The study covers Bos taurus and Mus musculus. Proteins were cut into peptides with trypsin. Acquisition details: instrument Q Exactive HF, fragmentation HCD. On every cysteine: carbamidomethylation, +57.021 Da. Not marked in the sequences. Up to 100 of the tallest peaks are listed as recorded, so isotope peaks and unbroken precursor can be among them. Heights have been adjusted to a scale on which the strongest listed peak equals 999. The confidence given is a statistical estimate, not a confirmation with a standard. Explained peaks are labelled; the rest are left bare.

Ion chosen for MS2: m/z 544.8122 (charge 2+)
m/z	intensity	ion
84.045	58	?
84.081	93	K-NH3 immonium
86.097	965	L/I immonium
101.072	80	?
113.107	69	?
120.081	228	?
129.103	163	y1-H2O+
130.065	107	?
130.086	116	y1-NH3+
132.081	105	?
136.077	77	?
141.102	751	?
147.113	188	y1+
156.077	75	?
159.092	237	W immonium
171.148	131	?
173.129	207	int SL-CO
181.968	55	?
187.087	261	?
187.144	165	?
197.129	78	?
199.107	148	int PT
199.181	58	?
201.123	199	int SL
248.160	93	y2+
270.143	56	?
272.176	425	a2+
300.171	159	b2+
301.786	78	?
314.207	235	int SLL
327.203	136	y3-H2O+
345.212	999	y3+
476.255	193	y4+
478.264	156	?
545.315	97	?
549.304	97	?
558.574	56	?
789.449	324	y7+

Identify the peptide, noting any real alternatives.
LWSLLMPTK, probability 0.99

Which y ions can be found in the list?
y1, y2, y3, y4 and y7.

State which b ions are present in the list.
b2.

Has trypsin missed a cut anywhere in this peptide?
None present.